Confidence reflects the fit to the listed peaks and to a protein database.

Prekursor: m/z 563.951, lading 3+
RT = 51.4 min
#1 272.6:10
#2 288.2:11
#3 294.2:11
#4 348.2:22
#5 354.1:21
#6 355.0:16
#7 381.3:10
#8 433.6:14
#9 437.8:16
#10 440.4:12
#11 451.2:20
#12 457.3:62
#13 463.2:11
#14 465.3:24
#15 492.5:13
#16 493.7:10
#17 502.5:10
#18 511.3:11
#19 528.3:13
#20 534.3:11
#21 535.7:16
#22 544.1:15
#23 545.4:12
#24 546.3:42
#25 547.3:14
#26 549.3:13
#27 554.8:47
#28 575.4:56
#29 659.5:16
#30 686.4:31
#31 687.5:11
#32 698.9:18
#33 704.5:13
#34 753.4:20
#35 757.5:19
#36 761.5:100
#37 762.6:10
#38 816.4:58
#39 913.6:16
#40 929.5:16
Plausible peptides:
1) ALEGDQSDIGEPAIFK (highly likely, 90%)
Elemental formula: C74H116N18O27
Theoretical neutral mass: 1688.8257 Da
Intensity explained: 49%
Bond coverage: 6 of 15
Source protein: Elongation factor Tu (tuf, A0A1E7YQP0)
Order taken from the database: A1-L2, E3-D8, P12-I14, F15-K16
Fragment matches:
* 761.5 = y7
* 816.4 = b8
* 575.4 = y5
* 686.4 = y6-H2O
* 465.3 = b9++
* 753.4 = y14++
* 698.9 = b14++
* 437.8 = y8++
* 929.5 = b9
* 549.3 = b11-H2O++
* 704.5 = y6
* 687.5 = y6-H2O isotope
* 288.2 = y5++
* 294.2 = y2
* 493.7 = b10++
* 762.6 = y7 isotope
* 381.3 = y7++

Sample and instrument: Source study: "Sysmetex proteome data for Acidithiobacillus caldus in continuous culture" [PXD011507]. Derived from Acidithiobacillus caldus. The sample: strain: DSM 8584; genome: GCF_000175575.2; setting: axenic continuous culture, 38 °C; medium: Mackintosh basal salt medium with 5 mM potassium tetrathionate, pH 2.0. Proteins were digested with trypsin. For these measurements the instrument was LTQ Orbitrap Elite and fragmentation was done by CID. Fragments were measured at unit resolution, so match them within 0.5 m/z.